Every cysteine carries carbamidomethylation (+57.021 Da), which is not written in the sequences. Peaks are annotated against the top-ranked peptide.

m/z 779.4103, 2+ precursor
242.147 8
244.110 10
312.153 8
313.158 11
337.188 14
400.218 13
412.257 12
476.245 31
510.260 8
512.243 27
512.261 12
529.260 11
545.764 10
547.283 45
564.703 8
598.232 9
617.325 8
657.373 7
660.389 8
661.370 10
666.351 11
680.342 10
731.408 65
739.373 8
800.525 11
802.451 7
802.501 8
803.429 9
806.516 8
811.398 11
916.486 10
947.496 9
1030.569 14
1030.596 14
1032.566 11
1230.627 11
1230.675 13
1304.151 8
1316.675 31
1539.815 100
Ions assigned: 476.245 is y4 | 547.283 is y5 | 731.408 is y7 | 802.451 is y8 | 916.486 is y9 | 1316.675 is y13 | 242.147 is b2 | 400.218 is b4 | 529.260 is b5 | 312.153 is b3-NH3
Match: QLSAELNAALADVSR
Certainty: 0.99
Modified residues: none; Monoisotopic mass: 1556.8158 Da; Precursor mass error: -6.3 ppm; Matched intensity: 36%; Bonds covered: 8 of 14; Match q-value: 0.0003; Protein match: tRNA modification GTPase MnmE (mnmE, B8GW34); Species: Caulobacter vibrioides; Residues whose order the peaks leave open: Q1-L2, S3-A4, A9-L10, D12-R15

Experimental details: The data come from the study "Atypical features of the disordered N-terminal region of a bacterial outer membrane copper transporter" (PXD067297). Source species: Caulobacter vibrioides NA1000. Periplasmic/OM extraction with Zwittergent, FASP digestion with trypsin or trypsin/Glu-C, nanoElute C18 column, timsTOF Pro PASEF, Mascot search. Sample conditions: strain: NA1000; medium: PYE. Proteolysis was carried out with trypsin. Data acquired on timsTOF Pro.